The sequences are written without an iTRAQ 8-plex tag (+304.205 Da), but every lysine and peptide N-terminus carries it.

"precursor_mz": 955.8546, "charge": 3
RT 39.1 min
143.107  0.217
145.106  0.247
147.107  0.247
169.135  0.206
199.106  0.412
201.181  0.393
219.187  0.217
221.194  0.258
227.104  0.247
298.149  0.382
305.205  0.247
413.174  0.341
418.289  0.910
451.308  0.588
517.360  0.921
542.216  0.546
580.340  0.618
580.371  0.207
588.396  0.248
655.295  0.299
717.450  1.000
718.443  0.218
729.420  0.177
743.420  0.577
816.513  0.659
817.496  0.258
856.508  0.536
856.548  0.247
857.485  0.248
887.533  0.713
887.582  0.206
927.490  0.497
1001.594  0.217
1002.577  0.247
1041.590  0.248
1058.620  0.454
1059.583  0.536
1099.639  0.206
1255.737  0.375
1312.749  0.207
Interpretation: IVAEVANGPVTPEADEILYEK
ID confidence: secure, 99%
Matched intensity: 49% | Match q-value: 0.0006 | Protein: Glutamate dehydrogenase (TEU_05665, A0A097QTR2) | Position in protein: 315-335 | Measured neutral mass: 2864.542 Da | Stretches of unproven order: P9-I17, E20-K21
Peaks accounted for:
143.107  0.217 "?"
145.106  0.247 "?"
147.107  0.247 "?"
169.135  0.206 "?"
199.106  0.412 "internal-TP"
201.181  0.393 "?"
219.187  0.217 "?"
221.194  0.258 "?"
227.104  0.247 "internal-PE"
298.149  0.382 "?"
305.205  0.247 "?"
413.174  0.341 "?"
418.289  0.910 "b1"
451.308  0.588 "?"
517.360  0.921 "b2"
542.216  0.546 "?"
580.340  0.618 "?"
580.371  0.207 "y2"
588.396  0.248 "b3"
655.295  0.299 "internal-PEADEI"
717.450  1.000 "b4"
718.443  0.218 "?"
729.420  0.177 "?"
743.420  0.577 "y3"
816.513  0.659 "b5"
817.496  0.258 "?"
856.508  0.536 "y4"
856.548  0.247 "?"
857.485  0.248 "?"
887.533  0.713 "b6"
887.582  0.206 "?"
927.490  0.497 "?"
1001.594  0.217 "b7"
1002.577  0.247 "?"
1041.590  0.248 "b8-NH3"
1058.620  0.454 "b8"
1059.583  0.536 "?"
1099.639  0.206 "?"
1255.737  0.375 "?"
1312.749  0.207 "?"

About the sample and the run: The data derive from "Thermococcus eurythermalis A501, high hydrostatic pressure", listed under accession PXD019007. The sample originates from Thermococcus eurythermalis. Sample details: strain: A501; material: cells; medium: Thermococcales rich medium; genome: CP008887-CP008888. The protease here was trypsin. The measurements were made on TripleTOF 5600.